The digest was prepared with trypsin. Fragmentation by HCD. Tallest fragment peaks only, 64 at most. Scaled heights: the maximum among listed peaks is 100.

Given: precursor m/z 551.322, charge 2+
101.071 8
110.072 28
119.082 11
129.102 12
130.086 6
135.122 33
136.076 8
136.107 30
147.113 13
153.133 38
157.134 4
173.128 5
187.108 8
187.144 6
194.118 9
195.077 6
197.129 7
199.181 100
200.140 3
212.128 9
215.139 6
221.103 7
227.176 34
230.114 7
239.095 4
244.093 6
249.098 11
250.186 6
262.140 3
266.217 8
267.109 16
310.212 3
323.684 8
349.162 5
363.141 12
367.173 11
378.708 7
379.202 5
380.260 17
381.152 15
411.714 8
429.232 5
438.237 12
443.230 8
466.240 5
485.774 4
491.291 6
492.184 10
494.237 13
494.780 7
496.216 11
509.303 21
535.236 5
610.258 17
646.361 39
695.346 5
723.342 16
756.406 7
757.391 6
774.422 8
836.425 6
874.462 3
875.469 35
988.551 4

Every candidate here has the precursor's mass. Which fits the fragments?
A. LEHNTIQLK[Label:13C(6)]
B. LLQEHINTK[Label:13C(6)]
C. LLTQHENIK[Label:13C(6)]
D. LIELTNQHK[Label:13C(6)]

Best fit: C

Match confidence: 99%
Assignments: 101.071 -> imm. Q, 110.072 -> imm. H, 135.122 -> y1-H2O, 136.107 -> y1-NH3, 153.133 -> y1, 187.144 -> LT-CO internal, 197.129 -> LT-H2O internal, 199.181 -> a2, 215.139 -> LT internal, 227.176 -> b2, 230.114 -> TQ internal, 244.093 -> EN internal, 249.098 -> HE-H2O internal, 266.217 -> y2, 267.109 -> HE internal, 310.212 -> b3-H2O, 323.684 -> y5^2, 349.162 -> TQH-H2O internal, 363.141 -> HEN-H2O internal, 367.173 -> TQH internal, 378.708 -> y6-H2O^2, 379.202 -> y6-NH3^2, 380.260 -> y3, 381.152 -> HEN internal, 429.232 -> y7-H2O^2, 438.237 -> y7^2, 485.774 -> y8-H2O^2, 491.291 -> y4-H2O, 494.237 -> HENI internal, 494.780 -> y8^2, 496.216 -> TQHE internal, 509.303 -> y4, 646.361 -> y5, 756.406 -> y6-H2O, 757.391 -> y6-NH3, 774.422 -> y6, 836.425 -> b7, 875.469 -> y7, 988.551 -> y8